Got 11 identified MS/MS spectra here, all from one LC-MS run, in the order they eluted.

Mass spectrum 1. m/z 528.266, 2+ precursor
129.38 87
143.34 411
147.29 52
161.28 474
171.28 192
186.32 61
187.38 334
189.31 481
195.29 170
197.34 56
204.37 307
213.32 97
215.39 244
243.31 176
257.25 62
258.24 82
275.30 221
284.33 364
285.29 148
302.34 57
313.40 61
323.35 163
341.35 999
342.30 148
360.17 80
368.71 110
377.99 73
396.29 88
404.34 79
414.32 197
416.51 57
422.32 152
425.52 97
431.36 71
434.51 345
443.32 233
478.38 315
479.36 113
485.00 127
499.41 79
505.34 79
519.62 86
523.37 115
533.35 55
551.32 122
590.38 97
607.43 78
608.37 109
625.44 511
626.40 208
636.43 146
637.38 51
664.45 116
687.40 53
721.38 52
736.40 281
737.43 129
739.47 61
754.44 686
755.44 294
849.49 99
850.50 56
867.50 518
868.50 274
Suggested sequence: STLEFHHGK
Probability correct: 99%
Assignments:
y(3) 341.35
y(6) 754.44
y(7) 867.50
y(5) 625.44
b(2) 189.31
a(2) 161.28
b(3)-H2O 284.33
y(7) 2+ 434.51
y(4) 478.38
y(2) 204.37
y(6) isotope 755.44
y(7) isotope 868.50
y(5) isotope 626.40
b(2)-H2O 171.28
y(3)-H2O 323.35
y(8) 2+ 485.00
y(4) isotope 479.36
y(5)-NH3 608.37
prec-H2O 2+ 519.62
y(5)-H2O 607.43
y(6) 2+ 377.99
b(4) 431.36
y(5) 2+ 313.40
y(2)-H2O 186.32
b(3) 302.34
a(6) 687.40
y(1) 147.29

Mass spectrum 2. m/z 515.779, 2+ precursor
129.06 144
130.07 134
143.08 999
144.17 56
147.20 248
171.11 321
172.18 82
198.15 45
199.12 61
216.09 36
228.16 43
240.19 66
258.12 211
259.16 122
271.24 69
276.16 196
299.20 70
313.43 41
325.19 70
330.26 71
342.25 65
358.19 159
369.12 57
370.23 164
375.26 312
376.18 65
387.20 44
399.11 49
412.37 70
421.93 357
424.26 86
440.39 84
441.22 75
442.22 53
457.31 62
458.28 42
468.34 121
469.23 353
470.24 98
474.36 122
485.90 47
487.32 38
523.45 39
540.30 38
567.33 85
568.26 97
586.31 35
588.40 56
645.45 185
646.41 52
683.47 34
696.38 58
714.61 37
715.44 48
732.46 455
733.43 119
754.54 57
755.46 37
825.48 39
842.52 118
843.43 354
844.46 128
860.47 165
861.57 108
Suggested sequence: AVQSGNVVEK
Probability correct: 99%
Assignments:
a(2) 143.08
y(7) 732.46
y(8)-H2O 2+ 421.93
y(8)-NH3 843.43
b(2) 171.11
y(3) 375.26
y(1) 147.20
y(2)-H2O 258.12
y(2) 276.16
y(6) 645.45
y(8) 860.47
y(3)-NH3 or a(4) 358.19
y(1)-H2O 129.06
y(8)-NH3 isotope 844.46
y(4) 474.36
y(7) isotope 733.43
y(8)-H2O 842.52
y(8) isotope 861.57
b(3) 299.20
a(3) 271.24
y(3) isotope 376.18
y(4)-NH3 457.31
y(5) 588.40
y(6) isotope 646.41
y(7)-NH3 715.44
b(6)-NH3 540.30
b(8) 755.46

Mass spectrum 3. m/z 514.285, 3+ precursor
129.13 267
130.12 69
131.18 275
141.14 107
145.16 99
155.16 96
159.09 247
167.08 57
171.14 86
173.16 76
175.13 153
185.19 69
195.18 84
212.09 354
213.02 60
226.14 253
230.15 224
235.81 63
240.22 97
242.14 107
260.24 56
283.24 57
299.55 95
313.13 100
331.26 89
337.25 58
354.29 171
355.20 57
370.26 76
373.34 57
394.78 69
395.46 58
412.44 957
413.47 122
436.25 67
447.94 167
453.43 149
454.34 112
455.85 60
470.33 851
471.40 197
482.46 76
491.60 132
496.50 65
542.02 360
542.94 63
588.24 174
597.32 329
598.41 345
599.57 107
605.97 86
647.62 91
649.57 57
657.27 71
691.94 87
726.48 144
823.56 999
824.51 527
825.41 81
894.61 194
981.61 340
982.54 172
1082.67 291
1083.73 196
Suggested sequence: ASATQTSAPQKPVVR
Probability correct: 99%
Assignments:
y(7) 823.56
y(7) 2+ 412.44
y(4) 470.33
y(7) isotope 824.51
y(10) 2+ 542.02
b(3)-H2O 212.09
y(5) 598.41
y(9) 981.61
y(10) 1082.67
a(2) 131.18
b(2) 159.09
b(3) 230.15
y(4) isotope 471.40
y(10) isotope 1083.73
y(8) 894.61
y(9) isotope 982.54
y(8) 2+ 447.94
y(1) 175.13
y(6) 726.48
y(9) 2+ 491.60
b(2)-H2O 141.14
y(5) isotope 599.57
b(4)-H2O 313.13
y(12)-H2O 2+ 647.62
b(4) 331.26
y(13) 2+ 691.94
y(11) 2+ 605.97
y(9)-H2O 2+ 482.46
y(4) 2+ 235.81
y(3) 373.34

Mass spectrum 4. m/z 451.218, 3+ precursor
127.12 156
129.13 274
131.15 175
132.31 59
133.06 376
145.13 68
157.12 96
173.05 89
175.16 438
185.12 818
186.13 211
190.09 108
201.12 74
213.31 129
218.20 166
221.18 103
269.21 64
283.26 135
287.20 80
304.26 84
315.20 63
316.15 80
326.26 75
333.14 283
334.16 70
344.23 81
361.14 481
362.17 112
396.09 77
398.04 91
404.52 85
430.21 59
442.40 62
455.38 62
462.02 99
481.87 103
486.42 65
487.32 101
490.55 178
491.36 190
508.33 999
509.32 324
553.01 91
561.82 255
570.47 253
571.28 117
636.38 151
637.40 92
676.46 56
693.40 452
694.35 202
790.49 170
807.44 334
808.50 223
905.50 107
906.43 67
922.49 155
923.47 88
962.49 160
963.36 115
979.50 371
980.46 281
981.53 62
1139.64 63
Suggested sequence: VLC[Carbamidomethyl]GDNGKFGER
Probability correct: 99%
Assignments:
y(4) 508.33
a(2) 185.12
y(3) 361.14
y(6) 693.40
y(1) 175.16
y(9) 979.50
y(7) 807.44
y(4) isotope 509.32
y(9) isotope 980.46
y(10) 2+ 570.47
y(7) isotope 808.50
y(6) isotope 694.35
y(4)-NH3 491.36
y(9) 2+ 490.55
y(9)-NH3 962.49
y(8) 922.49
y(5) 636.38
b(2) 213.31
y(9)-NH3 isotope 963.36
y(3) isotope 362.17
b(9)-H2O 2+ 487.32
y(8) 2+ 462.02
y(1)-H2O 157.12
y(8) isotope 923.47
y(7) 2+ 404.52
y(2) 304.26
y(3)-NH3 344.23
y(2)-NH3 287.20
y(10) 1139.64
b(4) 430.21
y(6)-NH3 676.46

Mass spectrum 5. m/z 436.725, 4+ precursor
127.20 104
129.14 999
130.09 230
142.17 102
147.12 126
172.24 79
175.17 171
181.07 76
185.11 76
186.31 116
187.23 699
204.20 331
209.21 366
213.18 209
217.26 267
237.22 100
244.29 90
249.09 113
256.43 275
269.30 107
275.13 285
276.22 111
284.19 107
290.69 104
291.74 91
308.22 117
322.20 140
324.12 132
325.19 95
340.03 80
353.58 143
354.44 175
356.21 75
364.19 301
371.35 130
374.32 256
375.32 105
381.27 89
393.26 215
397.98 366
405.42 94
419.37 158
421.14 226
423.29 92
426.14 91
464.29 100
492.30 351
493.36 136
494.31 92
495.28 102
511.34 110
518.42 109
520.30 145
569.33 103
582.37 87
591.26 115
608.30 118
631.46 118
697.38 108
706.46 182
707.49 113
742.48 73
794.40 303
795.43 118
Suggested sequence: DVKPEHMIPDAHVAGK
Probability correct: 99%
Assignments:
y(1)-H2O 129.14
a(2) 187.23
y(8) 2+ 397.98
y(2) 204.20
y(8) 794.40
y(3) 275.13
y(4) 374.32
b(6) 706.46
b(7) 2+ 419.37
y(1) 147.12
y(8) isotope 795.43
y(5) 511.34
y(7) 697.38
b(5) 569.33
b(4)-NH3 423.29
y(6) 582.37
b(3) 2+ 172.24
y(4)-H2O 356.21

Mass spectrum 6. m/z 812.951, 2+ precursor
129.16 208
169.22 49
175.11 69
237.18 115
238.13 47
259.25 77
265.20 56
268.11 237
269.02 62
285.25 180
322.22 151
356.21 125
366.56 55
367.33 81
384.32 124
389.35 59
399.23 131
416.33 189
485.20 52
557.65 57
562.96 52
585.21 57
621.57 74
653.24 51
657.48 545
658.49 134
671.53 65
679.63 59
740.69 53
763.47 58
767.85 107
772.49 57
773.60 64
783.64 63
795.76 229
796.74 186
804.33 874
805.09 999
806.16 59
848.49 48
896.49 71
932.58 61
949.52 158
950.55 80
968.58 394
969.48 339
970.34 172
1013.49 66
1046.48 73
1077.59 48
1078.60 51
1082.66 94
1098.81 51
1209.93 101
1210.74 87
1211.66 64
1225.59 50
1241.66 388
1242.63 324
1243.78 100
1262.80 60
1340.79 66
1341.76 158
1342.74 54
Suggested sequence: QRVPVIC[Carbamidomethyl]DLKPSGR
Probability correct: 99%
Assignments:
prec-H2O 2+ 804.33
y(6) 657.48
b(8) 968.58
y(11) 1241.66
y(11) isotope 1242.63
b(2)-NH3 268.11
y(4) 416.33
b(2) 285.25
y(6) isotope 658.49
y(4)-NH3 399.23
a(3) 356.21
b(3) 384.32
b(10) 1209.93
b(10) isotope 1210.74
b(3)-NH3 367.33
y(11) 2+ 621.57
y(1) 175.11
y(12) 1340.79
y(8) 932.58
y(7) 772.49

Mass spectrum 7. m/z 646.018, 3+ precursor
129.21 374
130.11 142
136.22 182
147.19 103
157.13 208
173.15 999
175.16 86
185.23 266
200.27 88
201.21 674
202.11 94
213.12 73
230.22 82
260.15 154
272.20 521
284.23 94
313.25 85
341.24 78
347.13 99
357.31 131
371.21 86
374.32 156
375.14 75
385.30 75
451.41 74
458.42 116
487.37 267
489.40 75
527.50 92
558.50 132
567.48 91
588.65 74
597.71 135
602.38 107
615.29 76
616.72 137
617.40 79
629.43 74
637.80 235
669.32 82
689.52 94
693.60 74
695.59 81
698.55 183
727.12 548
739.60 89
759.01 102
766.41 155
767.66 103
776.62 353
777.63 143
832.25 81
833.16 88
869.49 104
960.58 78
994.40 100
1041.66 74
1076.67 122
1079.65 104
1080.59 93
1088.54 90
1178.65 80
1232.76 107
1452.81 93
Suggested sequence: TVAIVGYGSQGHAHALNLK
Probability correct: 99%
Assignments:
a(2) 173.15
b(2) 201.21
y(14) 2+ 727.12
b(3) 272.20
y(1)-H2O 129.21
y(15) 2+ 776.62
y(4) 487.37
y(13) 2+ 698.55
imm. Y 136.22
y(3) 374.32
y(7) 766.41
y(2) 260.15
y(12) 2+ 616.72
b(18) 3+ 597.71
y(5) 558.50
y(3)-NH3 or a(4) 357.31
y(12) 1232.76
y(1) 147.19
y(13)-H2O 2+ 689.52
y(14) 1452.81
y(10) 1088.54
y(16) 2+ 833.16
y(6) 695.59
y(9) 960.58
b(4) 385.30
y(11) 2+ 588.65

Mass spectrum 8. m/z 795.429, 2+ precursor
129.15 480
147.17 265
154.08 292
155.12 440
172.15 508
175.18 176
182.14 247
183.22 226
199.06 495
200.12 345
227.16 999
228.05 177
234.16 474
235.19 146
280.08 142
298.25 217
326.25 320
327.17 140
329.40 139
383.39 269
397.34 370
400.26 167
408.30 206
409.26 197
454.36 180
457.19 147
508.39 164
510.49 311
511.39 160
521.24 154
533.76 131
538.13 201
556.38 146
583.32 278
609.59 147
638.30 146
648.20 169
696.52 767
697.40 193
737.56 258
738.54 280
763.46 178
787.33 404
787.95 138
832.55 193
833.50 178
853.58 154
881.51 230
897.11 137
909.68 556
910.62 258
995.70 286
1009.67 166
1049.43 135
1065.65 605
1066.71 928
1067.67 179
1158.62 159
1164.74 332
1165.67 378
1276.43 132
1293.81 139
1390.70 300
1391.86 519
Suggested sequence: QAPEVGVGDKVLYSK
Probability correct: 99%
Assignments:
y(10) 1065.65
y(8) 909.68
a(2) 172.15
y(1)-H2O 129.15
y(2) 234.16
prec-NH3 2+ 787.33
y(3) 397.34
y(11) 1164.74
y(4) 510.49
y(13) 1390.70
b(8) 738.54
y(1) 147.17
y(8) isotope 910.62
y(6) 737.56
b(2)-H2O 182.14
b(4)-H2O 408.30
b(5)-NH3 508.39
b(9) 853.58
y(5) 609.59
b(3)-NH3 280.08
y(12) 1293.81

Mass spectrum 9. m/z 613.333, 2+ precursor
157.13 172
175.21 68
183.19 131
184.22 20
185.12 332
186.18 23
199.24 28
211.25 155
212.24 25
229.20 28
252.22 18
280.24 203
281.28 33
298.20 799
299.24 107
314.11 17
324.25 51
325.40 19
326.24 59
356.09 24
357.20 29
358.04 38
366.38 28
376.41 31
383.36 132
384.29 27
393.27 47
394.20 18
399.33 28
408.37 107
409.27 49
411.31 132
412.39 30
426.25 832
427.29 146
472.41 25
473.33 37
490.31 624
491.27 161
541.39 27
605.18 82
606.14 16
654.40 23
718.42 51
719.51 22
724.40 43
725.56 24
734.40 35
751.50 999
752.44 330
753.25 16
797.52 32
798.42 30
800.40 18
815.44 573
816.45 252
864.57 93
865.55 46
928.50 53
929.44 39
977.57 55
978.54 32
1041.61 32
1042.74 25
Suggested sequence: SPLLPLDPAM[Oxidation]R
Probability correct: 99%
Assignments:
b(3) 298.20
y(4) 490.31
y(7) 815.44
b(2) 185.12
y(7) isotope 816.45
b(3)-H2O 280.24
a(2) or y(1)-H2O 157.13
y(4) isotope 491.27
b(4) 411.31
a(4) 383.36
y(7) 2+ 408.37
y(1) 175.21
y(8) 928.50
y(8) isotope 929.44
y(4)-NH3 473.33
y(7)-H2O 797.52
y(9) 1041.61
b(4) isotope 412.39
y(9) isotope 1042.74

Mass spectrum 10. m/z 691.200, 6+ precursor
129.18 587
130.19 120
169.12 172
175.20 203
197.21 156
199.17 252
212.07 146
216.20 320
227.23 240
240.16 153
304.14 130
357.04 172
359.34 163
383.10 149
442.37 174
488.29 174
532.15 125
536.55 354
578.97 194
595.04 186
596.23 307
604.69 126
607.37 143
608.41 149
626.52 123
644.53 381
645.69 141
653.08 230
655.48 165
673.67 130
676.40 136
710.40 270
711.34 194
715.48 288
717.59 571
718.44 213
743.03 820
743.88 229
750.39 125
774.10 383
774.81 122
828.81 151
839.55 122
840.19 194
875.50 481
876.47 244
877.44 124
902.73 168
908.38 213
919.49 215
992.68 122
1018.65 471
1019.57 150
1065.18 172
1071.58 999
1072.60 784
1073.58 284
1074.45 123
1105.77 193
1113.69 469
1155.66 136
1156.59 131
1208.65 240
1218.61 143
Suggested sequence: SKPEPSPKPDQLELLGSLPGGLSHGLEAVHPVC[Carbamidomethyl]AGVELAR
Probability correct: 99%
Assignments:
y(10) 1071.58
y(22) 3+ 743.03
y(10) isotope 1072.60
b(13) 2+ 717.59
y(8) 875.50
y(22) 2+ 1113.69
b(14) 2+ 774.10
y(6) 644.53
y(10) 2+ 536.55
b(2) 216.20
b(11) 2+ 596.23
y(7) 715.48
b(21) 3+ or y(21) 3+ 710.40
b(2)-NH3 199.17
y(8) isotope 876.47
y(11) 1208.65
b(12) 2+ 653.08
y(1) 175.20
y(4) 488.29
b(4) 442.37
b(17) 2+ 902.73
y(3) 359.34
y(25) 3+ 828.81
b(6)-H2O 608.41
y(6) isotope 645.69
b(23)-H2O 2+ 1155.66
y(16) 2+ 839.55

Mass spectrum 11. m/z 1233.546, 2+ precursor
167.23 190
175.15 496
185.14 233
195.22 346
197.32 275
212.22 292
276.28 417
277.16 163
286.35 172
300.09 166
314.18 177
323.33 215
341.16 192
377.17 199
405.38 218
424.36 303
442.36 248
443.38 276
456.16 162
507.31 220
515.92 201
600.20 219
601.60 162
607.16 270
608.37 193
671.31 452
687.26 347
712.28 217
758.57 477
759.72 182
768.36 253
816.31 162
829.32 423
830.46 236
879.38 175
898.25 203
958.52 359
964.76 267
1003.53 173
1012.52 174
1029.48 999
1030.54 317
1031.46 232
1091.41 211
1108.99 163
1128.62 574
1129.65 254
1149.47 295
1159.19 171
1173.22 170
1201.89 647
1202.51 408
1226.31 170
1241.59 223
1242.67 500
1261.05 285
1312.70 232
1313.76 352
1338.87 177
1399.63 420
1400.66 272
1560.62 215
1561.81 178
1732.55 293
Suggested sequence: KM[Oxidation]ETTQGDC[Carbamidomethyl]SALVAEAASYFDR
Probability correct: 99%
Assignments:
y(9) 1029.48
y(10) 1128.62
y(1) 175.15
y(6) 758.57
y(7) 829.32
y(13) 1399.63
b(2) 276.28
y(8) 958.52
y(5) 687.26
y(9) isotope 1030.54
y(13) isotope 1400.66
b(5) 607.16
y(10) isotope 1129.65
y(7) isotope 830.46
y(12) 1312.70
y(11) 1241.59
y(4) 600.20
b(3) 405.38
a(3) 377.17
y(6) isotope 759.72
a(8) 879.38
y(9)-NH3 1012.52

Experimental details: Sample from Synechococcus sp. The study asks whether a type IV pilus helps marine picocyanobacteria stay suspended in the water column. Exoproteomes and cellular proteomes of wild-type Synechococcus sp. WH7803 were compared with a pili deletion mutant grown in ASW medium under optimal conditions. Culture supernatants filtered (0.22 µm) and TCA-precipitated; cell pellets in LDS buffer; short SDS-PAGE, in-gel trypsin digestion; nanoLC (Ultimate 3000) Orbitrap Fusion MS/MS; MaxQuant LFQ. The sample: strain: WH7803; genotype: wild type; medium: ASW medium. Proteins were digested with trypsin. Mass spectrometer Orbitrap Fusion, fragmentation HCD. The fragment scans are low resolution (about ±0.5 m/z).